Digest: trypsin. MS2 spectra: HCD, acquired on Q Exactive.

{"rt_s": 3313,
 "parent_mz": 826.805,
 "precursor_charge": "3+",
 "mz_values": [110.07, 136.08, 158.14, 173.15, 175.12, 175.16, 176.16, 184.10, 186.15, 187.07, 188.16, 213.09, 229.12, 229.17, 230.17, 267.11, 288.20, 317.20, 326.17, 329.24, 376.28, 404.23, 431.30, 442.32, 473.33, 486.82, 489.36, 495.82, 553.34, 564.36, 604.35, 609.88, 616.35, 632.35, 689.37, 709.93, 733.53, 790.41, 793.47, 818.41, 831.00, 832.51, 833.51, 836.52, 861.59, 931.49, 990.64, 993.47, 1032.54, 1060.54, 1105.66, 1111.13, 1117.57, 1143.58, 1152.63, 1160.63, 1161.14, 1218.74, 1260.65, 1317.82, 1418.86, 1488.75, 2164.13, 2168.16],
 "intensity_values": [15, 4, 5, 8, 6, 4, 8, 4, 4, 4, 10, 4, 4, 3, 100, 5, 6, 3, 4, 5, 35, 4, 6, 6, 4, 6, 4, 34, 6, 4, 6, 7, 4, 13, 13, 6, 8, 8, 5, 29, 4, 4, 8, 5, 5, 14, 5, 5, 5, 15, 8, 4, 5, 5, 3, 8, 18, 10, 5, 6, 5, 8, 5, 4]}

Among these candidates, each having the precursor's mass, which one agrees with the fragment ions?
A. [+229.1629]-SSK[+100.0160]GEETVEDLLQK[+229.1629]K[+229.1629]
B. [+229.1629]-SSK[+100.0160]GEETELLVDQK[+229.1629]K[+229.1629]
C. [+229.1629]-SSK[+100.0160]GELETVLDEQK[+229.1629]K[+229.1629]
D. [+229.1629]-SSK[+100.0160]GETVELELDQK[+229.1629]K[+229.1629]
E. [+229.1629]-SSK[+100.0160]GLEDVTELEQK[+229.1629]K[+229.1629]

C, peptide [+229.1629]-SSK[+100.0160]GELETVLDEQK[+229.1629]K[+229.1629].

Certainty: 90%
What each peak is: 187.07: int GE; 229.12: int LD; 230.17: intact tag; 317.20: b1; 376.28: y1; 404.23: b2; 431.30: y3++; 486.82: y4-H2O++; 495.82: y4++; 553.34: y5++; 604.35: a3; 609.88: y6++; 632.35: b3; 689.37: b4; 709.93: y8++; 733.53: y2; 790.41: a5; 818.41: b5; 831.00: y10++; 861.59: y3; 931.49: b6; 990.64: y4; 1032.54: a7; 1060.54: b7; 1105.66: y5; 1143.58: b8-H2O; 1218.74: y6; 1260.65: b9; 1317.82: y7; 1418.86: y8; 1488.75: b11